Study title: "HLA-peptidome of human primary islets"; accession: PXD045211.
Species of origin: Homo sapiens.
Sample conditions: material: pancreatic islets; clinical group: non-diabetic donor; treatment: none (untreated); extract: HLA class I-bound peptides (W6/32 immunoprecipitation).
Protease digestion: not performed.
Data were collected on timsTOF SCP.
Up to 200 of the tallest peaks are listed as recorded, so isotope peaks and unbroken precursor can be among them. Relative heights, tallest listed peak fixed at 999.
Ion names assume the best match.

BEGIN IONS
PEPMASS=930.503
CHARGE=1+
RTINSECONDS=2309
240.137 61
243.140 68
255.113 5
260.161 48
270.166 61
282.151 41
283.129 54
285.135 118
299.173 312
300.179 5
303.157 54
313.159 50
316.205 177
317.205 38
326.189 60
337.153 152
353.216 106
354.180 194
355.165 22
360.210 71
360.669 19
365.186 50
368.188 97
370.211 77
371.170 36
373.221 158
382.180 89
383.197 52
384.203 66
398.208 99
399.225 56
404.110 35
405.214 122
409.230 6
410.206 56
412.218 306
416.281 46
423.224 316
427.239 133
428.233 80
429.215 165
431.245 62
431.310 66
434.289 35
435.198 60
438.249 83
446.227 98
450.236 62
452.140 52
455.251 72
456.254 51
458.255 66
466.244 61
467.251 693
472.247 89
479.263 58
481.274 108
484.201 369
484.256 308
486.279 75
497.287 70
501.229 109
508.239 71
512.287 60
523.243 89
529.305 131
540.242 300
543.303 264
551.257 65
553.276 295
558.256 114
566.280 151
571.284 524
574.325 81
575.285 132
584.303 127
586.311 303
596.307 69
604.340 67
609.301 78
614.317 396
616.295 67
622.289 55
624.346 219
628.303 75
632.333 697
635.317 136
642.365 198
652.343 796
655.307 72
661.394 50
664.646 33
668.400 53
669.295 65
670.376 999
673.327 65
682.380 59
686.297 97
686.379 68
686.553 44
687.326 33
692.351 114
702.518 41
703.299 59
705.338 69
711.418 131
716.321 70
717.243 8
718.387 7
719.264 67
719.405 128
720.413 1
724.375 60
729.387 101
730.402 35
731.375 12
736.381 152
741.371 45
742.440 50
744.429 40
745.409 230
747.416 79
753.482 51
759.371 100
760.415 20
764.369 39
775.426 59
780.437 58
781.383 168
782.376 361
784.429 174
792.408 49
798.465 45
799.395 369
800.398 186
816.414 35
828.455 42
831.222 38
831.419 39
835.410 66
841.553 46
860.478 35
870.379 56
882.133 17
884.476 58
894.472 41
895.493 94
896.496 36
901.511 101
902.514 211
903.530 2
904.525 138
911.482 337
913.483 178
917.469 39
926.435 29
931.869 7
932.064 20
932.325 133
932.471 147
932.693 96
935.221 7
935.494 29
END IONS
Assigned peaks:
y3 +VEL	360.210
y6 +QGS	632.333
y7 +I	745.409
b3 +GQI	299.173
b4 +Q	427.239
b5 +G	484.256
b6 +S	571.284
b7 +V	670.376
b8 +E	799.395
y2-H2O	243.140
y6-H2O	614.317
b4-H2O	409.230
b4-NH3	410.206
b5-H2O	466.244
b6-H2O	553.276
b7-H2O	652.343
b8-H2O	781.383
b8-NH3	782.376
a5	456.254
a7	642.365
prec-NH3	913.483
internal QIQ	370.211
b3 13C	300.179
b8 13C	800.398
Ranked matches:
1. GQIQGSVEL 99%
Molecular formula: C39H67N11O15; Theoretical neutral mass: 929.4818 Da; Explained intensity: 35%; Bond coverage: 7 of 8; Protein: Gasdermin-D (GSDMD, P57764); Protein positions: 88-96